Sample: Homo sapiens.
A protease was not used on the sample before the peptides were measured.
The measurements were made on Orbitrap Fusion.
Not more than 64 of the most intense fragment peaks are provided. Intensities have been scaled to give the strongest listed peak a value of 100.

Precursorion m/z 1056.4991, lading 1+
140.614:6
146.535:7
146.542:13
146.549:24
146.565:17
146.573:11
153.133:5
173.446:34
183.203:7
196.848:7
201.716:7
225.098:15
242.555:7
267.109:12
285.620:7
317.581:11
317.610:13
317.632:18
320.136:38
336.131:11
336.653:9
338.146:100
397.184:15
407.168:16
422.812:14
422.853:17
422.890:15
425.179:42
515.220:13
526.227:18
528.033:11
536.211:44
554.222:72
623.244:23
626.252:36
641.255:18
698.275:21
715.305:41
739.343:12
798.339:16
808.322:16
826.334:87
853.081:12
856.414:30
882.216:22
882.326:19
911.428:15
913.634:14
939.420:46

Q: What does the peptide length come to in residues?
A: 10 residues in total.

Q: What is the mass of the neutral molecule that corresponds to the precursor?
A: 1055.492 Da, which is the difference m/z − 1.00728 multiplied by 1.

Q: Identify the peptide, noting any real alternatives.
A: AEHSESGQLV [0.99]

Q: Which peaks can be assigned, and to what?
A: b3+ 338.146, b8+ 826.334, b5+ 554.222, b9+ 939.420, b5-H2O+ 536.211, b4+ 425.179, y8+ 856.414, b6-H2O+ 623.244, b7+ 698.275, b6+ 641.255, a5+ 526.227, b8-H2O+ 808.322, a8+ 798.339, HS internal 225.098, a9+ 911.428, a4+ 397.184, EH internal 267.109

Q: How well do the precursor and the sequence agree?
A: The expected m/z is 1056.4956, making the error +3.3 ppm.

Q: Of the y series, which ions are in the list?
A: y8.

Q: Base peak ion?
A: m/z: 338.146 | Ion: b3+ | Description: the first 3 residues (AEH), charge 1+

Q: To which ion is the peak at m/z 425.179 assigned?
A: The annotation at m/z 425.179 is b4+, which stands for the first 4 residues (AEHS), charge 1+.